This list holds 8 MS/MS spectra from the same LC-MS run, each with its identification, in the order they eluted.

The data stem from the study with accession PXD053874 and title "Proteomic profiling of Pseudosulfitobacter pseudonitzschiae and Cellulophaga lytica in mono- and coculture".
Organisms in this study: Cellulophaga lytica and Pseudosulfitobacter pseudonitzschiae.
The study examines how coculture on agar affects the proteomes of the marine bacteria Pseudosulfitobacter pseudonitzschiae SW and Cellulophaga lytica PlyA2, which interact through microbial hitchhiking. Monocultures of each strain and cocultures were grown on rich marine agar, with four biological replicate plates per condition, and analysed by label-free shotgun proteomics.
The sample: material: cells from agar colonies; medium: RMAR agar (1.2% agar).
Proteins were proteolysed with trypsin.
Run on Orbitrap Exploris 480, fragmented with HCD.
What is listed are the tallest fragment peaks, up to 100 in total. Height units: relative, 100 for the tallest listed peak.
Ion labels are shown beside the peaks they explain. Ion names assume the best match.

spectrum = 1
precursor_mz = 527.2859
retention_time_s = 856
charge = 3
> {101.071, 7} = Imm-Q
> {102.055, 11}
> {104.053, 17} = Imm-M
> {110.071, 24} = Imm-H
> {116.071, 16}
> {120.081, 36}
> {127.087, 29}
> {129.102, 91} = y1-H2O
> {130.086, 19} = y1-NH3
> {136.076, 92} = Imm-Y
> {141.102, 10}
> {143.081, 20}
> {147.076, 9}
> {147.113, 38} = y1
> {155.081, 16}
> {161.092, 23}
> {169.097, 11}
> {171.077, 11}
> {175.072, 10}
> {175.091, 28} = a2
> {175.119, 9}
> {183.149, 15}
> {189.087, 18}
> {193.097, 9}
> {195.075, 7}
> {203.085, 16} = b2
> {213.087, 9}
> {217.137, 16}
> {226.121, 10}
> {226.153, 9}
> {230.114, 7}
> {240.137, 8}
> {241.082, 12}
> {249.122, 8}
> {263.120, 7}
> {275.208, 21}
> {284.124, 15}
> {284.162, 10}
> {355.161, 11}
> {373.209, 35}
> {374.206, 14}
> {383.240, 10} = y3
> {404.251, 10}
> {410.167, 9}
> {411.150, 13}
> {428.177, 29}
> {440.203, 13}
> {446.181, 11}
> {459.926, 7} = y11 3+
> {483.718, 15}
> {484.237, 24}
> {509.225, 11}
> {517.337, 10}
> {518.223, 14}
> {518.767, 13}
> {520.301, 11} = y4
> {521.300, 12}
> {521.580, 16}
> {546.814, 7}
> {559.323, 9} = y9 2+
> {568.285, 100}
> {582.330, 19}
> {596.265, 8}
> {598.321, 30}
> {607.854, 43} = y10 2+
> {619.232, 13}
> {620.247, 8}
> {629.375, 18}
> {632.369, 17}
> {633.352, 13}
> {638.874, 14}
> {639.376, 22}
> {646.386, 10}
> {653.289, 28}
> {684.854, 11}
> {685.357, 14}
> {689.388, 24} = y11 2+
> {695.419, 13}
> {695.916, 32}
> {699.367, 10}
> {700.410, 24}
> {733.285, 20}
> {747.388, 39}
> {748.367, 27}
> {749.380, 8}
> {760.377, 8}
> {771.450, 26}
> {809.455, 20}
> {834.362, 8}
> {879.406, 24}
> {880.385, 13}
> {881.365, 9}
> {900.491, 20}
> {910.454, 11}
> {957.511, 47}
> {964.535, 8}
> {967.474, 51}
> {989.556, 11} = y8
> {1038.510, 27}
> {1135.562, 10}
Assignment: AMYPKQDIIHHVK
Assignment confidence: 0.99
Error: +1.1 ppm
Bonds covered: 7 of 12
Measured neutral mass: 1578.836 Da
Probable second peptide in the scan: QESTPAGYDDIEKK (3+), giving y2 275.208 | y3 404.251 | y4 517.337 | y6 747.388 | b8 834.362 | y7 910.454 | y8 967.474 | y9 1038.510 | y10 1135.562

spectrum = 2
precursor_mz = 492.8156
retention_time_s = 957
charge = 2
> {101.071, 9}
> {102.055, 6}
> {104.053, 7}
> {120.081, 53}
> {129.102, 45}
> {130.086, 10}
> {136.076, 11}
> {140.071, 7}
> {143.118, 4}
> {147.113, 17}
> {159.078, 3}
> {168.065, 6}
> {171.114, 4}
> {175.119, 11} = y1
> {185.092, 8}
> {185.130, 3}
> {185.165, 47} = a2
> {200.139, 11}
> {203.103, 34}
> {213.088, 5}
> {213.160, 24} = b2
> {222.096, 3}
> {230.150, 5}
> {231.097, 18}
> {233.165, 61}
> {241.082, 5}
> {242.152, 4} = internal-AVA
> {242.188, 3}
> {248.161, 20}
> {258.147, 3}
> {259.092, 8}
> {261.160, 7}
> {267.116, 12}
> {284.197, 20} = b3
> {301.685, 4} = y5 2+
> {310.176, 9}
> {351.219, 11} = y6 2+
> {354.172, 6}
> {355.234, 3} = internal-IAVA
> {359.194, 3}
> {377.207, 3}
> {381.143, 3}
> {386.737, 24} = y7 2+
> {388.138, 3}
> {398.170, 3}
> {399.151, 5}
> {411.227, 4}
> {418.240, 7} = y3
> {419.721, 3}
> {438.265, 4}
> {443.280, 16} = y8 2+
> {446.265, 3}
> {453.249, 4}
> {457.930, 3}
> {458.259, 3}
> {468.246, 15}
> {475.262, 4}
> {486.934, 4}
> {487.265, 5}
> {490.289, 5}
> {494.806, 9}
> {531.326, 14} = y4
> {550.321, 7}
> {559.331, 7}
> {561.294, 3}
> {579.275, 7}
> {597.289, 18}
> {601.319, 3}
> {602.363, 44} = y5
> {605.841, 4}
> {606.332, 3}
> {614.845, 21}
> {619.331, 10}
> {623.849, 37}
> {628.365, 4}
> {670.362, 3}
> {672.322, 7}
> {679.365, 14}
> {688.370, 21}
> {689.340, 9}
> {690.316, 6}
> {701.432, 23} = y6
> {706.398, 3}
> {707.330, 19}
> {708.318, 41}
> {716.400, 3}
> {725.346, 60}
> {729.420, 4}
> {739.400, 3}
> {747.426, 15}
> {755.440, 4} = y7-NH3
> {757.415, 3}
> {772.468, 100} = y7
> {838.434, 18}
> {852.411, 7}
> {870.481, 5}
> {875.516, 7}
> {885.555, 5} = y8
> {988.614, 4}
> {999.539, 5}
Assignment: VIAVAIKDR
Assignment confidence: 0.99
Error: +3.9 ppm
Bonds covered: 7 of 8
Measured neutral mass: 983.617 Da
Probable second peptide in the scan: FIQEGTYK (2+), giving y1 147.113 | b2 261.160 | y2 310.176 | y3 411.227 | y4 468.246 | y5 597.289 | y6 725.346 | y7 838.434

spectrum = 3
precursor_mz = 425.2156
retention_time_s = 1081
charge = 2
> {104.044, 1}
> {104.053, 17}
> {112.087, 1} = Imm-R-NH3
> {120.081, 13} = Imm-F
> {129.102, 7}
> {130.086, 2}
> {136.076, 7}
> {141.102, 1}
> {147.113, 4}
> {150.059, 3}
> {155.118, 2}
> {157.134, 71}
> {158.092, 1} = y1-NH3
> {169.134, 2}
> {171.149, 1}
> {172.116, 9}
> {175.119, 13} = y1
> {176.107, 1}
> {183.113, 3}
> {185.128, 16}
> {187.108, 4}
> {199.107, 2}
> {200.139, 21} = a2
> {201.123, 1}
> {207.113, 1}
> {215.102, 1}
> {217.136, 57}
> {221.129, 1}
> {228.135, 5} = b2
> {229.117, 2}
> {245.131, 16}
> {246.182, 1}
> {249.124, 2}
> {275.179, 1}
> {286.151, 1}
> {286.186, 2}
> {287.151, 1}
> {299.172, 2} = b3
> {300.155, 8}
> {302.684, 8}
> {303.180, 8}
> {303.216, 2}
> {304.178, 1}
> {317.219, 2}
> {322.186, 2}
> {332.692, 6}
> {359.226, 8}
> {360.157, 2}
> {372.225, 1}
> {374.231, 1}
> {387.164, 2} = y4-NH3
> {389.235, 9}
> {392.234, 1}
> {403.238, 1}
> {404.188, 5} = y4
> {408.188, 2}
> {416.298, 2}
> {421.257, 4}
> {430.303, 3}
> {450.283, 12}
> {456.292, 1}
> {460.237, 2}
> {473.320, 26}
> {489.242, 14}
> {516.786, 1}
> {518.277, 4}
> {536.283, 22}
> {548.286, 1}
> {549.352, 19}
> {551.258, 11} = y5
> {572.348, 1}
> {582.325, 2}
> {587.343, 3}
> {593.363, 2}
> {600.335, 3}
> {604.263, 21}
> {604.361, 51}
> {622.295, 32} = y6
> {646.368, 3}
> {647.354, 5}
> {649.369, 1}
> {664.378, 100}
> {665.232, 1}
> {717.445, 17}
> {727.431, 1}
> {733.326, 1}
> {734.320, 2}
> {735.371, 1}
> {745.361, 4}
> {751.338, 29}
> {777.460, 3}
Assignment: NIAFGGDR
Assignment confidence: 0.90
Error: +3.0 ppm
Bonds covered: 4 of 7
Measured neutral mass: 848.417 Da
Probable second peptide in the scan: LADVFRK (2+), giving y1 147.113 | b2 185.128 | b3 300.155 | y2 303.216 | y3 450.283 | y4 549.352 | y5 664.378

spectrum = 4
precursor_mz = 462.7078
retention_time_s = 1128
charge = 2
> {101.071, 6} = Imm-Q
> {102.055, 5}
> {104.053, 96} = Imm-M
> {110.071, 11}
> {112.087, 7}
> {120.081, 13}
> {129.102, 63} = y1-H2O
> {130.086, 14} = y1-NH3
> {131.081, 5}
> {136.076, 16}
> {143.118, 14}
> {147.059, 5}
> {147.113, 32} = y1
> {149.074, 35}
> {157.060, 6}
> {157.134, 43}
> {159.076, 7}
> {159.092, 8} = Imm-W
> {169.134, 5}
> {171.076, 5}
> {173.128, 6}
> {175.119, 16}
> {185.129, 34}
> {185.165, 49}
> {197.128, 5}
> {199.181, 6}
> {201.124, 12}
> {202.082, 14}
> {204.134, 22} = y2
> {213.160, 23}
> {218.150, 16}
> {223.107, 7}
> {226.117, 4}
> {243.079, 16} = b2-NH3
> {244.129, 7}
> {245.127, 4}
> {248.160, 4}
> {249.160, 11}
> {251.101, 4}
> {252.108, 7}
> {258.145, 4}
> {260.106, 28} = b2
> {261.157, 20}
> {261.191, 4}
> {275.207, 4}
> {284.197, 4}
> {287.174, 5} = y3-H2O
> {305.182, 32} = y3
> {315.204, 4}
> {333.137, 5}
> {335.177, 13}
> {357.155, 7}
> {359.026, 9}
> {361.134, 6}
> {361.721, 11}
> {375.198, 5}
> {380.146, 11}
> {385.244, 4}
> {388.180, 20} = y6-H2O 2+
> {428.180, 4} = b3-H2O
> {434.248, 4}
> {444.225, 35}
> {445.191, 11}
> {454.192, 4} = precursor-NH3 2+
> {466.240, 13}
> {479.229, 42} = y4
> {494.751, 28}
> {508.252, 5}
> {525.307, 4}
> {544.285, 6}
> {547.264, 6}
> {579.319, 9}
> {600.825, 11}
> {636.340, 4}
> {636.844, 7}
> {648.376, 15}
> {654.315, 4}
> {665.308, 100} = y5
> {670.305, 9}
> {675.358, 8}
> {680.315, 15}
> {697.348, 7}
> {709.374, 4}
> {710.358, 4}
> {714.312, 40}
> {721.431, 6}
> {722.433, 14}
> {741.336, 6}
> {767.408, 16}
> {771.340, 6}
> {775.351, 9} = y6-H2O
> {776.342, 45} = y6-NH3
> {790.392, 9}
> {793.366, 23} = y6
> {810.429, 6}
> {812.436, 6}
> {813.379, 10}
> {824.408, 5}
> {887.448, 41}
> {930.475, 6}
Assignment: MQWC[+71.0371]TGK
Assignment confidence: 0.90
Measured neutral mass: 923.401 Da

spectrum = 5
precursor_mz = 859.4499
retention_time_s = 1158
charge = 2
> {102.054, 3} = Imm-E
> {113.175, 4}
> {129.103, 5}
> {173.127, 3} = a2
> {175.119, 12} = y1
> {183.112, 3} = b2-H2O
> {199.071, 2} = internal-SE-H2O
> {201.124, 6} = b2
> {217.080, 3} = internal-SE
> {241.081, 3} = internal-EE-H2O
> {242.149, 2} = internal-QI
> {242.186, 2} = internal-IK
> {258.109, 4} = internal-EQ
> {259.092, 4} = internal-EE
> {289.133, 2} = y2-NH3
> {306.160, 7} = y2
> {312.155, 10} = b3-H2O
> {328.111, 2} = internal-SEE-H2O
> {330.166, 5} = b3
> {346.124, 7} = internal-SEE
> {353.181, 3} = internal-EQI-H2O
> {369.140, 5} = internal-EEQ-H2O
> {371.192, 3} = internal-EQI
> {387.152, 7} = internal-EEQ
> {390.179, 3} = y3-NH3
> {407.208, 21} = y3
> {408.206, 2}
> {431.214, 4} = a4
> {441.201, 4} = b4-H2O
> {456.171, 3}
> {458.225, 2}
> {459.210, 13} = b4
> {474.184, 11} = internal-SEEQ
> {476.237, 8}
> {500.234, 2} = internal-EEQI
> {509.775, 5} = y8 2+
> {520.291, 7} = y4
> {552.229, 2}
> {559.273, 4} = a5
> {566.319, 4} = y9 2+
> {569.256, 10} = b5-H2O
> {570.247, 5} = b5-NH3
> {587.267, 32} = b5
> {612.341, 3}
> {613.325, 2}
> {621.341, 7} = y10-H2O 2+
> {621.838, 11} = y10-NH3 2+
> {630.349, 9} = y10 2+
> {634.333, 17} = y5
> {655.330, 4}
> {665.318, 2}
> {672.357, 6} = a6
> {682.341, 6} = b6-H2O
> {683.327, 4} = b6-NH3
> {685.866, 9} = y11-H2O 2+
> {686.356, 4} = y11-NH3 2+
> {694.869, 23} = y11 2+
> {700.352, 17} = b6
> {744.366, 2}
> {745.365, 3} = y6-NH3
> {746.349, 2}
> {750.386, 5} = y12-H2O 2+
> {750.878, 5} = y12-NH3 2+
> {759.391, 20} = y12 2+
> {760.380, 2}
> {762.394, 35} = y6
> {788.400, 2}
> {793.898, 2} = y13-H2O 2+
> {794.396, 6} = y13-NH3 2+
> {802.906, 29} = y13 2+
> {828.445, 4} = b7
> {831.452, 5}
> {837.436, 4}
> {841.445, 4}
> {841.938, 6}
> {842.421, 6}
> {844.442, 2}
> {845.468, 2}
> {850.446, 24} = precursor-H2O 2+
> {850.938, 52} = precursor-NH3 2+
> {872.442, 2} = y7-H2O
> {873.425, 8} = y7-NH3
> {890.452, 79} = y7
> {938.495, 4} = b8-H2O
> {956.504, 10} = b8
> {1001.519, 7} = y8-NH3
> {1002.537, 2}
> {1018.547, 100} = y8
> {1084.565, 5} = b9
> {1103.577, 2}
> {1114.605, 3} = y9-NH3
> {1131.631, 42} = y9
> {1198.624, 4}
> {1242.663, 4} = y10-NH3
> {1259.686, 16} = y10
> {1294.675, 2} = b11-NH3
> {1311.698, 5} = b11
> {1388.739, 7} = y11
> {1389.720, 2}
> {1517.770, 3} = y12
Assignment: LSEEQIKQQNITMR
Assignment confidence: 0.99
Error: +1.4 ppm
Bonds covered: 13 of 13
Measured neutral mass: 1716.885 Da

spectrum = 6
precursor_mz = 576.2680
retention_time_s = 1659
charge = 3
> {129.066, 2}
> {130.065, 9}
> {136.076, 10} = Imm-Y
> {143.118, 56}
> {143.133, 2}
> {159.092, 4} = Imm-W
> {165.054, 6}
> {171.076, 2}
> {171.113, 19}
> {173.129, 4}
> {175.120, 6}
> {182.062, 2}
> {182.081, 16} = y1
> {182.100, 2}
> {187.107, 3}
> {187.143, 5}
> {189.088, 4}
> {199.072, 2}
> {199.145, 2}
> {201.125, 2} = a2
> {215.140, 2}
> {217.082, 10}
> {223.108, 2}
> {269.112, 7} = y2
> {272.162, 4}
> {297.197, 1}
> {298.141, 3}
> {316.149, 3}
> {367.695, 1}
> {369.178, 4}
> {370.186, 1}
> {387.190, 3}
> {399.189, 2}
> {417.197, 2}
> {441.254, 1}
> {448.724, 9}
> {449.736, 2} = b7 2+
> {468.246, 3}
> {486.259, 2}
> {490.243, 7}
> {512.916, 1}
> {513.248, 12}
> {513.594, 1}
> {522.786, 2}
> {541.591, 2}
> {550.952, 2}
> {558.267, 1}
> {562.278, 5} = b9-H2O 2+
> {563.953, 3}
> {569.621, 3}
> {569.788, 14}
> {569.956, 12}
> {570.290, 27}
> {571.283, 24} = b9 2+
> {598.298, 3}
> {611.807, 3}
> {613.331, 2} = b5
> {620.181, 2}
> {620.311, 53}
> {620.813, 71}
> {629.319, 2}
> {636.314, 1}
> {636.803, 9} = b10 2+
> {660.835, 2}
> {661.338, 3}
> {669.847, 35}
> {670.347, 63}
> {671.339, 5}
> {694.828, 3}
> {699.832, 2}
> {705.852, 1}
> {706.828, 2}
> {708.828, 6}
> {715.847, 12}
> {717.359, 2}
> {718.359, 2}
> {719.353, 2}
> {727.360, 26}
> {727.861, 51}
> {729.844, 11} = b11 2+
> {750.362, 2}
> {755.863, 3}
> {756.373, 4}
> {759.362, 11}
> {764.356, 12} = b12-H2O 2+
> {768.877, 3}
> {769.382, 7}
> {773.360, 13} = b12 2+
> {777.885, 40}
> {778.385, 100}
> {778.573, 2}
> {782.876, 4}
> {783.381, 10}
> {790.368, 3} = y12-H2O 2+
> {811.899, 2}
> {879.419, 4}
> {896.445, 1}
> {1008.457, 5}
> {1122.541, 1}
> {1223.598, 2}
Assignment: EVIRDREQDMWSY
Assignment confidence: 0.90
Error: +2.4 ppm
Bonds covered: 6 of 12
Measured neutral mass: 1725.782 Da

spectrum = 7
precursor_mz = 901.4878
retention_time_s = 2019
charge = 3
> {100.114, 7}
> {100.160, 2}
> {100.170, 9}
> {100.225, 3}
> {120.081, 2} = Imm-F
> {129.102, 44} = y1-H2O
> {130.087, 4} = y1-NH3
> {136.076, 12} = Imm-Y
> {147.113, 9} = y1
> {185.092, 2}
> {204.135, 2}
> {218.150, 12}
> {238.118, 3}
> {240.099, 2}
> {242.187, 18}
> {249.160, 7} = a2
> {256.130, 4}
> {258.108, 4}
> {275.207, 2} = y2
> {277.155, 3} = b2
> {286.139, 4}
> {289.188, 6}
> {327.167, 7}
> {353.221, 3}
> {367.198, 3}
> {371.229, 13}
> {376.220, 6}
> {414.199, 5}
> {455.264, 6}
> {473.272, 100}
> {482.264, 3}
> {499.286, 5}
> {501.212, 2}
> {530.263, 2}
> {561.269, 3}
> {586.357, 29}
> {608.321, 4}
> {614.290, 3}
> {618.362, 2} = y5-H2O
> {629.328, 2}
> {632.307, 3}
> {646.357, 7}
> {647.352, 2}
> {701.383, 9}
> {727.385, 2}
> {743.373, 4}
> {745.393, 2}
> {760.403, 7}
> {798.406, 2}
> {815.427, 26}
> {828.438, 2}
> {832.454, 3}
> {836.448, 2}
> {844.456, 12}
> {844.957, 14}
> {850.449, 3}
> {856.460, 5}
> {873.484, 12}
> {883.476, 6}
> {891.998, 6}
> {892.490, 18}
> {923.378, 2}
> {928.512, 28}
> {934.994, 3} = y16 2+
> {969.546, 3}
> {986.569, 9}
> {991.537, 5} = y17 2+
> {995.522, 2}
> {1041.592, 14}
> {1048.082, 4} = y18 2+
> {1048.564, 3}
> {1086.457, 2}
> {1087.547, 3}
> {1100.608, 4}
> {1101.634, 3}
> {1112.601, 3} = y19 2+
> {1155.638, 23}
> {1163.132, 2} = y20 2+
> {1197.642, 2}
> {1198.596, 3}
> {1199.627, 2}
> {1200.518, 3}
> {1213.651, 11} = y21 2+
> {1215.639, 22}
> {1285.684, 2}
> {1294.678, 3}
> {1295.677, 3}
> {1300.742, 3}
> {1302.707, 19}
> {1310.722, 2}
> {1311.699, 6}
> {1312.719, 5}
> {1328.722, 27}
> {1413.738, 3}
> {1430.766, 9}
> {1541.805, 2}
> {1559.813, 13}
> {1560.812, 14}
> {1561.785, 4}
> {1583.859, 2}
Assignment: IYTTELIEETHNLNPGKLVFDKK
Assignment confidence: 0.90
Error: +3.3 ppm
Bonds covered: 8 of 22
Measured neutral mass: 2701.442 Da
Probable second peptide in the scan: LKEQFNLLNDIPSAAK (2+), giving y2 218.150 | b2 242.187 | y3 289.188 | b3 371.229 | y4 376.220 | y5 473.272 | b4 499.286 | y6 586.357 | b5 646.357 | y7 701.383 | b6 760.403 | y8 815.427 | b7 873.484 | y9 928.512 | b8 986.569 | y10 1041.592 | b9 1100.608 | y11 1155.638 | b10 1215.639 | y12 1302.707 | b11 1328.722 | y13 1430.766 | y14 1559.813

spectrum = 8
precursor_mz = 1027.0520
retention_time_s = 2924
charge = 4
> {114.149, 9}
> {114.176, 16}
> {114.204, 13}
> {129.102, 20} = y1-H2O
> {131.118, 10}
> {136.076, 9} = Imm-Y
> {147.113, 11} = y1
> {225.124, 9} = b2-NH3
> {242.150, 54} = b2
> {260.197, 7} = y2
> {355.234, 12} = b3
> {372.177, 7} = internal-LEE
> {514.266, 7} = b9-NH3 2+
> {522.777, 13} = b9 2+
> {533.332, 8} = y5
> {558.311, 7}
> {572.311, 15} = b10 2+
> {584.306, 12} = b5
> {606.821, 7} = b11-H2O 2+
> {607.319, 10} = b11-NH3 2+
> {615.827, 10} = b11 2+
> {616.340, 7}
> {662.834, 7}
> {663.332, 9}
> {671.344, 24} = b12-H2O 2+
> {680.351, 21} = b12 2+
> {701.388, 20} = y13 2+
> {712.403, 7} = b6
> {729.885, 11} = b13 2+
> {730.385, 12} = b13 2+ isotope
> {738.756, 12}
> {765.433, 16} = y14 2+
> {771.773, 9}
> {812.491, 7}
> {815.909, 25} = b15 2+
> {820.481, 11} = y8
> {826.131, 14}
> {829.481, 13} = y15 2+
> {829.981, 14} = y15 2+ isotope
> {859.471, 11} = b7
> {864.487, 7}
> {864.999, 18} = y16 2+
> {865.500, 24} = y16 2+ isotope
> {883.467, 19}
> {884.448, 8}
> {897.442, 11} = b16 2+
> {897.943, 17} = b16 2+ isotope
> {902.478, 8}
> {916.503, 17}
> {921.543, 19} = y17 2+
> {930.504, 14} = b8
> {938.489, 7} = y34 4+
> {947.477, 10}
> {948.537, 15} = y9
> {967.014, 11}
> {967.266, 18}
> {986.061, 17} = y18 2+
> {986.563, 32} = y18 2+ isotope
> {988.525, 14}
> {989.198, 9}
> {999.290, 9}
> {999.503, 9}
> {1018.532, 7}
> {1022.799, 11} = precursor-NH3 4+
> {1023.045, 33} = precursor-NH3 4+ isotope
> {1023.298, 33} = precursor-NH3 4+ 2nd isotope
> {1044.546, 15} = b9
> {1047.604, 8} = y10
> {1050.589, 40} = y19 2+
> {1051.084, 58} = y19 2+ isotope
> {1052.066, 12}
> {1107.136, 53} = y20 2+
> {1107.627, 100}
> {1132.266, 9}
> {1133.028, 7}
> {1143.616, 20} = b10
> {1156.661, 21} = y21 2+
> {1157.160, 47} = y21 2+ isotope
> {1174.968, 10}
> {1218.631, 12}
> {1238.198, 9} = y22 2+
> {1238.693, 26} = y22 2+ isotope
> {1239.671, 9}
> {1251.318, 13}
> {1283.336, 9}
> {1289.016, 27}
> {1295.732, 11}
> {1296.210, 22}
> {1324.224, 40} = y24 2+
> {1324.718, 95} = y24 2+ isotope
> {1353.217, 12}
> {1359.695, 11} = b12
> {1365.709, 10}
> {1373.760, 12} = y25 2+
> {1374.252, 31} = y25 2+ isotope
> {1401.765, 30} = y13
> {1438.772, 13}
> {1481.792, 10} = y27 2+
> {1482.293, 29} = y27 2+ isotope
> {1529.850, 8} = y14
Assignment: IQLNDKFANVSEVGDYVLEEIAKKPQEVQSSITTALK
Assignment confidence: 0.99
Error: +3.9 ppm
Bonds covered: 27 of 36
Measured neutral mass: 4104.179 Da